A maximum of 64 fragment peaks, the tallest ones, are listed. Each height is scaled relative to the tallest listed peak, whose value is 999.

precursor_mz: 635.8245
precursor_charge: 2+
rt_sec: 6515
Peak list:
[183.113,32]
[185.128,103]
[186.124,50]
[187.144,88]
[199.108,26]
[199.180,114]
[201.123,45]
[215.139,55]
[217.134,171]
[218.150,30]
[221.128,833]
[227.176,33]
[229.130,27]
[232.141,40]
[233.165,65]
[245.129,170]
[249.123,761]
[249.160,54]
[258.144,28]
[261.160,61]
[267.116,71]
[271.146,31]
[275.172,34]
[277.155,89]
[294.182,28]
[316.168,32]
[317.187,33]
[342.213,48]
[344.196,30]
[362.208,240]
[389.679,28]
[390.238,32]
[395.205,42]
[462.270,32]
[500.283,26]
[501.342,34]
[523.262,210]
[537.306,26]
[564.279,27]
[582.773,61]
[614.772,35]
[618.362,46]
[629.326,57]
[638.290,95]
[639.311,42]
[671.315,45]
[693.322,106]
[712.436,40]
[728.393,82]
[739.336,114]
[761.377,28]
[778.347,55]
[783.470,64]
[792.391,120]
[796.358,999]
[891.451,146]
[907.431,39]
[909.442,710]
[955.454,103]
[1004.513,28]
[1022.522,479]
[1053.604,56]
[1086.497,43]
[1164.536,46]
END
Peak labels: 232.141: y2 +GR, 395.205: y3 +Y, 523.262: y4 +Q, 638.290: y5 +D, 739.336: y6 +T, 796.358: y7 +G, 909.442: y8 +L, 1022.522: y9 +L, 249.123: b2 +TF, 362.208: b3 +L, 778.347: y7-H2O, 389.679: y7-H2O^2, 1004.513: y9-H2O, 344.196: b3-H2O, 221.128: a2, 199.180: int LL-CO, 227.176: int LL, 233.165: int FL-CO, 261.160: int FL
Rank 1: TFLLGTDQYGR (confidence 99%)
PTMs: none; Molecular formula: C57H87N15O18; Theoretical neutral mass: 1269.6354 Da; Backbone bonds with an ion: 8 of 10; Species: Chlorobaculum tepidum; Measured neutral mass: 1269.634 Da; Order not fixed by the main ion series: T1-F2, G10-R11

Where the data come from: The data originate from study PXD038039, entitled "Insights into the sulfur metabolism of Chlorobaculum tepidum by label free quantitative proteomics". The sample is from Chlorobaculum tepidum TLS. Sample details: material: whole cell lysate; time: 40 hours post incubation. The protease used was trypsin. Precursor fragmentation: HCD.